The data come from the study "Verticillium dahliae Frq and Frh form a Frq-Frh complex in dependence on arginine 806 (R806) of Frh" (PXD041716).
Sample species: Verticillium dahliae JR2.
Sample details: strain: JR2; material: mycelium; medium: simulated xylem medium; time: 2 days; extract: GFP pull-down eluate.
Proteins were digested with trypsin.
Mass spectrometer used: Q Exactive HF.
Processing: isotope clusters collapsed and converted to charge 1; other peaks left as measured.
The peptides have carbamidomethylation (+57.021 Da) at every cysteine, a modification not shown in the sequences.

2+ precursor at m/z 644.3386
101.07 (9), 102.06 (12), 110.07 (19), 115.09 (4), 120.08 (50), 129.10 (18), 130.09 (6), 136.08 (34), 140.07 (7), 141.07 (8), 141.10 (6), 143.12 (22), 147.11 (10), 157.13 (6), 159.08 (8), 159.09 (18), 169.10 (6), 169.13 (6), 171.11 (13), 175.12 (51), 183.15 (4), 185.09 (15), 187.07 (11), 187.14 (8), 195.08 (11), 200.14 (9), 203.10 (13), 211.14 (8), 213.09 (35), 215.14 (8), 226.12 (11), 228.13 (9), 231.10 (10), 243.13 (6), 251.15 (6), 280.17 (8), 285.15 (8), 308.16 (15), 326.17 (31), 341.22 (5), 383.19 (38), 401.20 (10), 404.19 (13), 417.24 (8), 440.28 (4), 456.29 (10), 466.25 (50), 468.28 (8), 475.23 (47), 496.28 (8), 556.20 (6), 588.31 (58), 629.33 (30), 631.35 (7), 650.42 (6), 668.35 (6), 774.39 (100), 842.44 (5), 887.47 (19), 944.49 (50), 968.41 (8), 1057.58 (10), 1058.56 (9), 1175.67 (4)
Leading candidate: ETLGLWLANDR
Confidence: near certain
Not ruled out: none close
Modifications: none; Chemical formula: C57H90N16O18; Calculated monoisotopic mass: 1286.6619 Da; Precursor error: +0.6 ppm; Bonds covered: 8 of 10; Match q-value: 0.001; Source protein: Thiaminase-2/PQQC domain-containing protein (BJF96_g4293, A0A2J8D0P8); Precursor neutral mass: 1286.663 Da
Matched peaks:
774.39  y(6)
588.31  y(5)
175.12  y(1)
944.49  y(8)
475.23  y(4)
383.19  b(4)-H2O
213.09  b(2)-H2O
326.17  b(3)-H2O
143.12  LG-CO internal
887.47  y(7)
159.09  W immonium
404.19  y(3)
203.10  a(2)
171.11  LG internal
102.06  a(1)
1057.58  y(9)
231.10  b(2)
401.20  b(4)
215.14  TL internal
187.14  TL-CO internal
496.28  b(5)-H2O